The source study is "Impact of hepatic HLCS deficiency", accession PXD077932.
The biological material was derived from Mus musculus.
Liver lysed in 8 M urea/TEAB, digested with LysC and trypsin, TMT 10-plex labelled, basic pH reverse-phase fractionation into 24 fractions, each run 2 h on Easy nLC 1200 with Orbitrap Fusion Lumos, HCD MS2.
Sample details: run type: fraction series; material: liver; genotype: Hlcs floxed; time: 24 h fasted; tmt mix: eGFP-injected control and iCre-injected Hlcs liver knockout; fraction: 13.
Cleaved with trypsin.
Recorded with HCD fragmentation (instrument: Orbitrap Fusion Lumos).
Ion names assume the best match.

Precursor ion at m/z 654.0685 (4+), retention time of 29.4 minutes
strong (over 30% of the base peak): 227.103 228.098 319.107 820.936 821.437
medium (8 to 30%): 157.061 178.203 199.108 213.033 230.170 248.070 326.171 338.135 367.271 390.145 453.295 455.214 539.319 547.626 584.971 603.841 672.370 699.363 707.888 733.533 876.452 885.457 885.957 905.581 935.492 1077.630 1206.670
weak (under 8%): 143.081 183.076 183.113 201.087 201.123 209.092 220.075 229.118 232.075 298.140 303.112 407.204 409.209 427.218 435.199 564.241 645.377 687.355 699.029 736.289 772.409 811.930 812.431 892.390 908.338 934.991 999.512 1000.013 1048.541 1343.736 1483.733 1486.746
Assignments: y2+ +K[TMT6plex]K[TMT6plex] 733.533, y2++ 367.271, y4+ +GD 905.581, y4++ 453.295, y6+ +GD 1077.630, y6++ 539.319, y7+ +E 1206.670, y7++ 603.841, y8+ +H 1343.736, y8++ 672.370, y9++ +A 707.888, y10++ +E 772.409, y11++ +P 820.936, y11+++ 547.626, y12++ +E 885.457, y13++ +V 934.991, y14++ +E 999.512, y15+++ +P 699.029, b2+ +SC[Carbamidomethyl] 248.070, b3+ +A 319.107, b4+ +A 390.145, y11-H2O++ 811.930, y12-H2O++ 876.452, a2+ 220.075, int(AA) 143.081, int(AE-H2O) 183.076, int(EP-CO) 199.108, int(AE) 201.087, int(EV-CO) 201.123, int(EP-H2O) 209.092, int(EP) 227.103, int(EV) 229.118, int(C[Carbamidomethyl]A) 232.075, int(AEP) 298.140, int(C[Carbamidomethyl]AA) 303.112, int(PEV) 326.171, int(PEAH) 435.199, int(EPEV) 455.214, int(PEAHE) 564.241, cleaved tag 230.170, y11-H2O++ isotope 812.431, y11++ isotope 821.437, y12++ isotope 885.957, y13++ isotope 935.492, y14++ isotope 1000.013
Sequence: SC[Carbamidomethyl]AAEPEVEPEAHEGDGDK[TMT6plex]K[TMT6plex]
Certainty: firm, 99%
PTMs: carbamidomethylation on C2, a TMT 6/10/11-plex tag on K19 and a TMT 6/10/11-plex tag on K20
Calculated monoisotopic mass: 2612.2430 Da
Share of listed intensity explained: 81%
Backbone bonds with an ion: 15 of 19
Protein: Hepatoma-derived growth factor (Hdgf, P51859)
Species: Mus musculus
Measured neutral mass: 2612.245 Da
Order taken from the database: S1-C2, G15-D16, G17-D18